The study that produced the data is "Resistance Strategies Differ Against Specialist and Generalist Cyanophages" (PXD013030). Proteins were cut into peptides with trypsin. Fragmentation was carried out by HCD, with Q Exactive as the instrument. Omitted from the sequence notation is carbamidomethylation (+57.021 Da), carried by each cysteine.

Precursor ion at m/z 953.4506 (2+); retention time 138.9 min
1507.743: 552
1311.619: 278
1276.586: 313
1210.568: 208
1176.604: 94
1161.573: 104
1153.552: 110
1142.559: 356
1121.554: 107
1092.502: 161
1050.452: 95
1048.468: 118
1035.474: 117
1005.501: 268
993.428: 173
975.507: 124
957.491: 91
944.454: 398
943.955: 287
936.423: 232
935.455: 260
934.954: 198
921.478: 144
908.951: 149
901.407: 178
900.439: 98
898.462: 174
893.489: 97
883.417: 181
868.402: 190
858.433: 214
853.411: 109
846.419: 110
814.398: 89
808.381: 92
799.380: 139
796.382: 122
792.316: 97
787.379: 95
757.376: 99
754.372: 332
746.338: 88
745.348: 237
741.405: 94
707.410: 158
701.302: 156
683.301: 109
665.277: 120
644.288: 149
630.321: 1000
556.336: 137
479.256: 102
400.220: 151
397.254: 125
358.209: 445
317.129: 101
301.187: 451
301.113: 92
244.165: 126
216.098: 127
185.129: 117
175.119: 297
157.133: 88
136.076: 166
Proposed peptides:
- AVYSEDVHFIDPTQER: confident, 99%
Formula: C84H124N22O29; Mass error: -2.0 ppm; Backbone bonds with an ion: 8 of 15; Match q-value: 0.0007; Observed mass: 1904.887 Da
Assigned peaks: y1 (175.119) | y5 (630.321) | y6 (745.348) | y7 (858.433) | y8 (1005.501) | y9 (1142.559) | y14++ (868.402) | b6 (665.277) | b8 (901.407) | b9 (1048.468) | b11 (1276.586) | b7-H2O (746.338) | precursor-H2O++ (944.454) | Y immonium (136.076)